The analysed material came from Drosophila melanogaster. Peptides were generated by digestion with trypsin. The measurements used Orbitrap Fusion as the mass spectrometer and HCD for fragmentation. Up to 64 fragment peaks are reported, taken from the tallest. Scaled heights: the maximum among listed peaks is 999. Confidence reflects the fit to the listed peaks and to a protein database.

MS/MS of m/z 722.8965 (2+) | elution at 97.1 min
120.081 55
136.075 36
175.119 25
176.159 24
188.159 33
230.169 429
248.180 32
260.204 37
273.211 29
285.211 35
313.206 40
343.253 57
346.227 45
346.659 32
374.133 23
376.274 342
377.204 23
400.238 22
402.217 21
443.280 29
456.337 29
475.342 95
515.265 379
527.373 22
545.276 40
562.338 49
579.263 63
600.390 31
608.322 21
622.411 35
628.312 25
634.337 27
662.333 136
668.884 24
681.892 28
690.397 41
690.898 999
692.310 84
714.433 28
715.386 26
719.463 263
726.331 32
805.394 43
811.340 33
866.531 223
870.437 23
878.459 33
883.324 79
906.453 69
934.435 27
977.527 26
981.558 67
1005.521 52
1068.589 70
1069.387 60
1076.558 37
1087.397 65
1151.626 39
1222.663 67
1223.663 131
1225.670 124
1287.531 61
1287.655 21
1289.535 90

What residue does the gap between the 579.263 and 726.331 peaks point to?
It works out to 147.068, which fits phenylalanine (F) (residue mass 147.068).

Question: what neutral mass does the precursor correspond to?
1443.778 Da, from (m/z − 1.00728) × 2.

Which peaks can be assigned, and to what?
376.274 y1 +K(tmt)
475.342 y2 +V
622.411 y3 +F
719.463 y4 +P
866.531 y5 +F
981.558 y6 +D
1068.589 y7 +S
377.204 b1 +(tmt)-M(ox)
579.263 b3 +SD
726.331 b4 +F
400.238 b2-CH4SO
515.265 b3-CH4SO
662.333 b4-CH4SO
906.453 b6-CH4SO
1005.521 b7-CH4SO
690.898 precursor-CH4SO++
120.081 imm F
230.169 tag ion

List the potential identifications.
(tmt)-M(ox)SDFPFVK(tmt)
How sure: 99%

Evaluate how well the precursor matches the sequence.
The theoretical value, m/z 722.8992, yields a relative error of -3.7 ppm.

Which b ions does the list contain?
b1, b3 and b4.

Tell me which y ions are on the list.
y1, y2, y3, y4, y5, y6 and y7.